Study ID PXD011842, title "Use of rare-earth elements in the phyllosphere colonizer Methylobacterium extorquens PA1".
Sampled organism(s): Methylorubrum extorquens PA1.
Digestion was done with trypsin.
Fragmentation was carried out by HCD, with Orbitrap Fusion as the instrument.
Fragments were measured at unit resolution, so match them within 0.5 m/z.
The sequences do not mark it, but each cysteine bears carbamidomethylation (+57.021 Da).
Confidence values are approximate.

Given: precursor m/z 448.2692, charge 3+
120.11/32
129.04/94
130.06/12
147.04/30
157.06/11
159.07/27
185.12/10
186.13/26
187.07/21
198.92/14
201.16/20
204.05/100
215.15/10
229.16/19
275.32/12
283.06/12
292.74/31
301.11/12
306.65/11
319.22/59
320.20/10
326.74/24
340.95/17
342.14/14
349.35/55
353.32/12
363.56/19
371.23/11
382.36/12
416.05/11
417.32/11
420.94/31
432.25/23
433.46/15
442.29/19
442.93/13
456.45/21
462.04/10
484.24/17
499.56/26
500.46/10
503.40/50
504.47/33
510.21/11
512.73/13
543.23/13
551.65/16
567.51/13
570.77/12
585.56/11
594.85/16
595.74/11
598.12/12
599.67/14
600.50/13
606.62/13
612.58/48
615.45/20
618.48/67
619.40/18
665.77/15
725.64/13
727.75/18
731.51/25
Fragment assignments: 204.05 -> y2; 618.48 -> y6; 319.22 -> y3; 503.40 -> y5; 612.58 -> b5; 420.94 -> b7++; 147.04 -> y1; 499.56 -> b4; 731.51 -> y7; 432.25 -> y4; 456.45 -> b8++; 615.45 -> y11++; 363.56 -> b6++; 619.40 -> y6 13C; 551.65 -> y10++; 725.64 -> b6; 570.77 -> b10++; 500.46 -> b4 13C
Suggested sequence: LKKELLDALDGK
ID confidence: near certain
Also possible: none close
Modifications: none | Chemical formula: C60H107N15O19 | Calculated monoisotopic mass: 1341.7868 Da | Precursor error: -0.7 ppm | Intensity explained: 42% | Cleavages seen: 10 of 11 | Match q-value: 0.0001 | From protein: Trigger factor (tig, A9W5F4) | Position in protein: 296-307 | Neutral mass: 1341.786 Da | Order not fixed by the main ion series: K3-E4